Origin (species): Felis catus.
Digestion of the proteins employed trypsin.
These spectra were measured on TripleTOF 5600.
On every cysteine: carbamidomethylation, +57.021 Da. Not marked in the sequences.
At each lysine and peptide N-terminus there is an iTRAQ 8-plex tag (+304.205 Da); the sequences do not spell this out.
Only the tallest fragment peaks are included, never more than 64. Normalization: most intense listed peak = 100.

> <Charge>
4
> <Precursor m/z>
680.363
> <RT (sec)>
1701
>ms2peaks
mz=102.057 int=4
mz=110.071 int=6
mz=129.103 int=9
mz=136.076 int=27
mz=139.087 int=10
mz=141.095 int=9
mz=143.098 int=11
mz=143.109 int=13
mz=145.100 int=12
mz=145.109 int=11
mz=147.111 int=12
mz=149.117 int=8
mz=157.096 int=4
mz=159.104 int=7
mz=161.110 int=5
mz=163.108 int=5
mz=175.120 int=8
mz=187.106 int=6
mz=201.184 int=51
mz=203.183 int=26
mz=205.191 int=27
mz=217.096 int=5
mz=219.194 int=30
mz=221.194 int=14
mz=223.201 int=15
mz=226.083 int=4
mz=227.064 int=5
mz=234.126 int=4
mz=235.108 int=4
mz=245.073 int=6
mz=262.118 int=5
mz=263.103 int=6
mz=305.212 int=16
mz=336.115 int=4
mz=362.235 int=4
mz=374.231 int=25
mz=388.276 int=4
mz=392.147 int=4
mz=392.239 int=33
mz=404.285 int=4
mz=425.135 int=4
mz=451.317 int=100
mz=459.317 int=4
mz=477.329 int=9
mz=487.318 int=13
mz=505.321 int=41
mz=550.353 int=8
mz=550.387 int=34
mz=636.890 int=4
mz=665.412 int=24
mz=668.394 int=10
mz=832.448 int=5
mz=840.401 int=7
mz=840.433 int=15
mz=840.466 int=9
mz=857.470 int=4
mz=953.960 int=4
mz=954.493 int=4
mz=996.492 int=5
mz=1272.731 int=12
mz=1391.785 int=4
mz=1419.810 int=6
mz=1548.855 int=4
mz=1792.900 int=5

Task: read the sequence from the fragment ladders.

Precursor m/z = 680.363, charge = 4+, neutral mass = 2717.423 Da.

y ions: C-terminus first, starting mass water plus a proton (19.018):
y1 451.317: +432.299 = K(+304.21)
y2 550.387: +99.070 = V
y3 665.412: +115.025 = D
Delta mass, final y ion to intact peptide (MH+): 2053.02 = an open gap

b fragments, read from the N-terminus, starting with one proton (1.007):
b1 392.239: +391.232 = S with the terminal +304.21
b2 505.321: +113.082 = L/I
b3 668.394: +163.073 = Y
b5 840.433: +172.039 = a gap (could be D + G, in either order)
b6 1272.731: +432.298 = K(+304.21)
b7 1419.810: +147.079 = F
b8 1548.855: +129.045 = E

Joining the ladders at b 1548.855 and y 665.412: 505.17 = an open gap

Partial sequence: SLY(172.039 Da)KFE(505.17 Da)DVK. L = Leu or Ile.

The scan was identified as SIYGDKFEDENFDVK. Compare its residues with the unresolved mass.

172.039 Da is GD, whose residues add up to 172.048.
505.17 Da is DENF, whose residues add up to 505.181.
Total: 2717.432 Da calculated, 2717.423 Da from the precursor.

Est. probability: 0.99
Peak labels: 136.076 imm Y, 235.108 FD-28 internal, 262.118 NF internal, 263.103 FD internal, 305.212 whole tag, 392.147 FED internal, 392.239 b1, 451.317 y1, 477.329 a2, 487.318 b2-18, 505.321 b2, 550.387 y2, 665.412 y3, 668.394 b3, 832.448 b9^2, 840.433 b5, 1272.731 b6, 1419.810 b7, 1548.855 b8, 1792.900 b10